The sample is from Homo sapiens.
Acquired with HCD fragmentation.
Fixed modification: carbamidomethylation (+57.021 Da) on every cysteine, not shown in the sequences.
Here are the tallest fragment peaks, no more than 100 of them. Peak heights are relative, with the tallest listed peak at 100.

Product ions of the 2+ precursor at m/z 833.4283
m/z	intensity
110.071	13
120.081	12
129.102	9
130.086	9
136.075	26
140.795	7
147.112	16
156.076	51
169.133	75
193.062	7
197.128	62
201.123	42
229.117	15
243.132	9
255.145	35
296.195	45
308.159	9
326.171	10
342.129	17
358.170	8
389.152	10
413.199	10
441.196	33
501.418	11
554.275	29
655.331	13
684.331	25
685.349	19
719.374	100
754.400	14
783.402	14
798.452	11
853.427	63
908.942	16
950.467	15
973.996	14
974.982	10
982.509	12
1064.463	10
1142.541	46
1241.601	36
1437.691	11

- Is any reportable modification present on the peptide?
  No, none.

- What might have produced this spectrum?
  EVPVVCEVVSEAIVH
Chance of being right: 99%

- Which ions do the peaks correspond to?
  156.076 → y1+
255.145 → y2+
655.331 → y6+
754.400 → y7+
982.509 → y9+
1142.541 → y10+
1241.601 → y11+
719.374 → y13++
229.117 → b2+
326.171 → b3+
684.331 → b6+
308.159 → b3-H2O+
201.123 → a2+
169.133 → internal VP-CO
197.128 → internal VP
296.195 → internal VPV
110.071 → imm H